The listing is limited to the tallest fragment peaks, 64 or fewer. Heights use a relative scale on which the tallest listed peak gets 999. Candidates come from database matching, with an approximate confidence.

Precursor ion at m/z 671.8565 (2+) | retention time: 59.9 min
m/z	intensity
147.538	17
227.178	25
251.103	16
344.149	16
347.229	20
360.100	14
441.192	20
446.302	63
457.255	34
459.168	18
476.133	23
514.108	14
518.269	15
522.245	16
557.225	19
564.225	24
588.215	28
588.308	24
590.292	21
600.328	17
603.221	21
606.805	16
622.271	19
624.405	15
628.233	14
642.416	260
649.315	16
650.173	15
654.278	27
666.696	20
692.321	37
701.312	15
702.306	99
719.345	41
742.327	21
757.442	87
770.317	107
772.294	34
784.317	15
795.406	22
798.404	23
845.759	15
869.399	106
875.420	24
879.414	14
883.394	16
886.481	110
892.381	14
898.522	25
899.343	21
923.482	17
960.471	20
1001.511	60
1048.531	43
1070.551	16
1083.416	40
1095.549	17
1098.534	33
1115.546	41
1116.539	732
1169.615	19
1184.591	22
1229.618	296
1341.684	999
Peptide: LLN(+0.98)DEDPVVVTK (99%)
PTMs: deamidation on N3; Share of listed intensity explained: 43%; Bond coverage: 9 of 11; Protein match: Junction plakoglobin (JUP, P14923)
Assigned peaks: 227.18: b2, 347.23: y3, 360.10: int N(+0.98)DE, 446.30: y4, 606.81: y11-17^2+, 624.41: y6-18, 642.42: y6, 757.44: y7, 879.41: b8-18, 886.48: y8, 1001.51: y9, 1095.55: b10, 1098.53: y10-18, 1116.54: y10, 1229.62: y11

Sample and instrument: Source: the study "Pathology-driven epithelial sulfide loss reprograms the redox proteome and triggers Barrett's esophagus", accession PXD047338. The sample under study is from Homo sapiens. Experimental condition: material: esophageal biopsy. Cleavage enzyme: trypsin. The experiment used timsTOF Pro 2 as its mass spectrometer.